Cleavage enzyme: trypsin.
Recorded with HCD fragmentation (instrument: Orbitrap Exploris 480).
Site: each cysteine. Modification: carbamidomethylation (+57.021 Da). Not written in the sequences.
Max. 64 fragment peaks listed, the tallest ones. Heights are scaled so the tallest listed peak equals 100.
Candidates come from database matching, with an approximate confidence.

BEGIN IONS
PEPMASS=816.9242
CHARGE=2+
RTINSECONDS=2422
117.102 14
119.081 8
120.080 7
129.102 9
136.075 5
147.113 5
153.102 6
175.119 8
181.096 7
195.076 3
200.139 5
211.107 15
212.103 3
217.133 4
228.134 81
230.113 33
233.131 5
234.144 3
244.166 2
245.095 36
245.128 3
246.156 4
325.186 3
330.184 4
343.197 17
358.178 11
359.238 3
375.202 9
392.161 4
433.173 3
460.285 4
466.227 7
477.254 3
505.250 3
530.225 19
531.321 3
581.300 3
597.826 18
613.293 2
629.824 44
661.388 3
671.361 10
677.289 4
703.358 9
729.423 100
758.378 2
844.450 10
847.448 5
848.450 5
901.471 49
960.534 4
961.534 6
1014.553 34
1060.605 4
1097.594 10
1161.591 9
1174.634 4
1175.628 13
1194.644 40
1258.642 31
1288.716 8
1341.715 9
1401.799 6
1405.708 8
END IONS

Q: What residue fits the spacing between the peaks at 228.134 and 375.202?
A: With a residue mass of 147.068, phenylalanine (F) matches the gap of 147.068.

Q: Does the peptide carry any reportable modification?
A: Yes. The peptide carries the following: oxidation on M5.

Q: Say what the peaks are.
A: 175.119: y1 +R, 246.156: y2 +A, 359.238: y3 +L, 460.285: y4 +T, 531.321: y5 +A, 729.423: y7 +PT, 844.450: y8 +D, 901.471: y9 +G, 1014.553: y10 +I, 1161.591: y11 +M(+15.99), 581.300: y11++, 1258.642: y12 +P, 629.824: y12++, 1405.708: y13 +F, 703.358: y13++, 228.134: b2 +VQ, 375.202: b3 +F, 1097.594: y11-CH4SO, 1194.644: y12-CH4SO, 597.826: y12-CH4SO++, 1341.715: y13-CH4SO, 671.361: y13-CH4SO++, 758.378: y14-H2O++, 211.107: b2-NH3, 358.178: b3-NH3, 200.139: a2, 217.133: int. FP-CO, 245.095: int. PM(+15.99), 245.128: int. FP, 392.161: int. FPM(+15.99), 433.173: int. M(+15.99)IGD, 505.250: int. FPM(+15.99)I, 530.225: int. PM(+15.99)IGD, 120.080: imm F

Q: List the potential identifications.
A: VQFPM(+15.99)IGDPTATLAR
Estimated probability: 0.99
Other possibilities: none in contention
Likely co-fragmented peptide: TQLIDVIADKADLSK (2+), giving 147.113: y1, 230.113: b2, 234.144: y2, 343.197: b3, 661.388: y6, 847.448: y8, 960.534: y9, 1174.634: y11